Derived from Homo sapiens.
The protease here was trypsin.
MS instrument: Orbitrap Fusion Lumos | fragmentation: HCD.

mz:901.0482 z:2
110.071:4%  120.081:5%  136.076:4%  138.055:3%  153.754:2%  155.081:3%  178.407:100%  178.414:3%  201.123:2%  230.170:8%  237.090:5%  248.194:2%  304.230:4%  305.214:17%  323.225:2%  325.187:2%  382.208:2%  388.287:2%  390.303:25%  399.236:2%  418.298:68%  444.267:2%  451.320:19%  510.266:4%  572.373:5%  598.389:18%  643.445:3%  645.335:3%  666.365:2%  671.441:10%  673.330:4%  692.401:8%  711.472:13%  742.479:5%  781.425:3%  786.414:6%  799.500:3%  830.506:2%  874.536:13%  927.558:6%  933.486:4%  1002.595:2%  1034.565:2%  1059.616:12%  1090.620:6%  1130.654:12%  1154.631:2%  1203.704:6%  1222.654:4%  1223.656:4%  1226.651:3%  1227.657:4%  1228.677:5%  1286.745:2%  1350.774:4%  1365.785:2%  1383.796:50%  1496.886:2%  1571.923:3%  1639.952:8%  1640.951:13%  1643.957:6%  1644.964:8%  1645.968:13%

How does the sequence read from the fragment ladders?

The precursor at m/z 901.0482 with charge 2+ has a neutral mass of 1800.082 Da.

y series, read from the C-terminus, starting from water plus a proton (19.018):
y1 451.320: +432.302 = K(+304.21)
y2 598.389: +147.069 = F
y3 711.472: +113.083 = L/I
y4 874.536: +163.064 = Y
y5 1002.595: +128.059 = Q
y6 1059.616: +57.021 = G
y7 1130.654: +71.038 = A
y ion 1286.745: +156.091 = tentatively R, or G + V, order unknown
y ion 1383.796: +97.051 = P
Delta mass, final y ion to intact peptide (MH+): 417.29 = L/I with the terminal +304.21

Series: b; read from: N-terminus; start: a proton (1.007):
b1 418.298: +417.291 = L/I with the terminal +304.21
b3 572.373: +154.075 = tentatively G + P, order unknown
b4 671.441: +99.068 = V
b5 742.479: +71.038 = A
b6 799.500: +57.021 = G
b7 927.558: +128.058 = Q
b8 1090.620: +163.062 = Y
b9 1203.704: +113.084 = L/I
b10 1350.774: +147.070 = F
Remaining mass between the last b ion and MH+ - H2O: 432.30 = K(+304.21)

From b 572.373, y 1286.745 and the neutral mass: 57.02 = G

The matched peptide is [TMTpro]-LPGVAGQYLFK[TMTpro], calculated mass 1800.079 Da. Caveat: nothing in these steps tells L from I.

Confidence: 0.99
What each peak is: immonium F (120.081) | immonium Y (136.076) | internal PG (155.081) | cleaved tag (305.214) | internal PGVA (325.187) | internal PGVAG (382.208) | a1 (390.303) | b1 (418.298) | y1 (451.320) | internal PGVAGQ (510.266) | b3 (572.373) | y2 (598.389) | a4 (643.445) | b4 (671.441) | y10++ (692.401) | y3 (711.472) | b5 (742.479) | b6 (799.500) | y4 (874.536) | b7 (927.558) | y5 (1002.595) | y6 (1059.616) | b8 (1090.620) | y7 (1130.654) | b9 (1203.704) | y9 (1286.745) | b10 (1350.774) | y10 (1383.796)